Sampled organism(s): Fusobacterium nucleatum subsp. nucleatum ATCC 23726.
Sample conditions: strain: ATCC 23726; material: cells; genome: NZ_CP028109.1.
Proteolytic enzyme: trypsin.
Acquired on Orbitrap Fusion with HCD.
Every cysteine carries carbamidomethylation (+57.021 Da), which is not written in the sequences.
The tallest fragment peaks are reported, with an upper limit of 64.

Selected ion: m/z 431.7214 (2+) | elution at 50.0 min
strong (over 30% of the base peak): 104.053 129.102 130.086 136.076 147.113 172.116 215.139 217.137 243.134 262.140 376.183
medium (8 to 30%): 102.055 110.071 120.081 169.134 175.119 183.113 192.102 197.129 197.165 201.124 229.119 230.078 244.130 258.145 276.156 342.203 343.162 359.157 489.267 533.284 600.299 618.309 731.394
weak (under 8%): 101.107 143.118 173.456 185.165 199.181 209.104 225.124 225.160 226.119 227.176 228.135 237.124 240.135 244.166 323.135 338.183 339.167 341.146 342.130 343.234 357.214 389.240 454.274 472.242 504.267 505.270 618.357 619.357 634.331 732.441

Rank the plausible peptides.
MLEINDK
Reliability: 0.99
Other candidates: -

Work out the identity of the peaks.
immonium K at 101.107 | immonium E at 102.055 | immonium M at 104.053 | y1-H2O+ at 129.102 | y1-NH3+ at 130.086 | y1+ at 147.113 | LE-CO internal at 215.139 | a2+ at 217.137 | LE-H2O internal at 225.124 | IN internal at 228.135 | ND internal at 230.078 | LE internal at 243.134 | y2-H2O+ at 244.130 | y2+ at 262.140 | IND internal at 343.162 | y3-NH3+ at 359.157 | y3+ at 376.183 | y4-NH3+ at 472.242 | y4+ at 489.267 | y5-H2O+ at 600.299 | y5+ at 618.309 | y6+ at 731.394

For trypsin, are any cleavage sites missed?
None were missed.

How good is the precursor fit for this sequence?
From the calculated m/z, 431.7206, an error of +1.9 ppm follows.